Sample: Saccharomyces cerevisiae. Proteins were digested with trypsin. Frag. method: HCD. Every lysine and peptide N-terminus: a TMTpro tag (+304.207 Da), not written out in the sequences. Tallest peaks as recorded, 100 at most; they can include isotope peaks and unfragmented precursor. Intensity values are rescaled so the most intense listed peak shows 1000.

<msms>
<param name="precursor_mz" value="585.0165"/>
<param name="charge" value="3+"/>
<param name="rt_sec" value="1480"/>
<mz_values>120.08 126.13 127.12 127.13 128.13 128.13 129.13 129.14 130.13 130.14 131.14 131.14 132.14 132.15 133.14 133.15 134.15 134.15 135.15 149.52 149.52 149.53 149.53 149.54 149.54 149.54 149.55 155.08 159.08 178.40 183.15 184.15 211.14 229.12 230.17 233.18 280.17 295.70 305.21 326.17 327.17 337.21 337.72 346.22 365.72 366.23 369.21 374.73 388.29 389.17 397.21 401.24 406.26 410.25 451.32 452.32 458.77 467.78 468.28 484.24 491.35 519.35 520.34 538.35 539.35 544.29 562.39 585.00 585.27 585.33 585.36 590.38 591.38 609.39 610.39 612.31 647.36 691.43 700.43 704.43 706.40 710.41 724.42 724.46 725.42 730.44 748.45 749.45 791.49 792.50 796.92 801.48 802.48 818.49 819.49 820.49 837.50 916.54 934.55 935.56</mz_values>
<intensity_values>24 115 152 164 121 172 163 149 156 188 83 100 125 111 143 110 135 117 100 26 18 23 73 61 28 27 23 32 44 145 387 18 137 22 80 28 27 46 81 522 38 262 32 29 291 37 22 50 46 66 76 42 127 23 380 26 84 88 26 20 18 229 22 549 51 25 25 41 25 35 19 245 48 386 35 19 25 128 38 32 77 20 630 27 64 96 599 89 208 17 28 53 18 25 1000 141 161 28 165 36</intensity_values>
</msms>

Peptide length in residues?
The peptide has 12 residues.

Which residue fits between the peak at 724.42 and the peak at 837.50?
The two peaks differ by 113.08; this matches leucine or isoleucine (L/I), residue mass 113.08.

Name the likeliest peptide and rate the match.
1. TLATGAPLDASK 0.99

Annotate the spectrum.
{"819.49": "b6", "724.42": "y4", "748.45": "b5", "538.35": "y2", "326.17": "int. PLD", "183.15": "int. PL-CO", "609.39": "y3", "451.32": "y1", "590.38": "b3", "519.35": "b2", "791.49": "a6", "130.14": "reporter", "128.13": "reporter", "934.55": "y6", "127.13": "reporter", "129.13": "reporter", "837.50": "y5", "130.13": "reporter", "127.12": "reporter", "129.14": "reporter", "133.14": "reporter", "820.49": "b6+i", "211.14": "int. PL", "134.15": "reporter", "691.43": "b4", "406.26": "b1", "132.14": "reporter", "128.13": "reporter", "134.15": "reporter", "126.13": "reporter", "132.15": "reporter", "133.15": "reporter", "131.14": "reporter", "135.15": "reporter", "730.44": "b5-H2O", "749.45": "b5+i", "467.78": "y6²⁺", "458.77": "y6-H2O²⁺", "131.14": "reporter", "305.21": "cleaved tag", "706.40": "y4-H2O", "397.21": "int. APLD", "725.42": "y4+i", "801.48": "b6-H2O", "539.35": "y2+i", "591.38": "y3-H2O", "159.08": "int. TG", "327.17": "int. PLD+i", "935.56": "y6+i", "610.39": "y3+i", "916.54": "b7", "452.32": "y1+i", "468.28": "y6²⁺+i", "562.39": "a3", "410.25": "y5-H2O²⁺", "229.12": "int. LD", "520.34": "y2-H2O", "484.24": "int. PLDAS", "184.15": "int. PL-CO+i", "802.48": "b6-H2O+i", "491.35": "a2", "792.50": "a6+i"}

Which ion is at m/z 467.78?
The m/z 467.78 peak is y6²⁺, meaning the last 6 residues (PLDASK), charge 2+.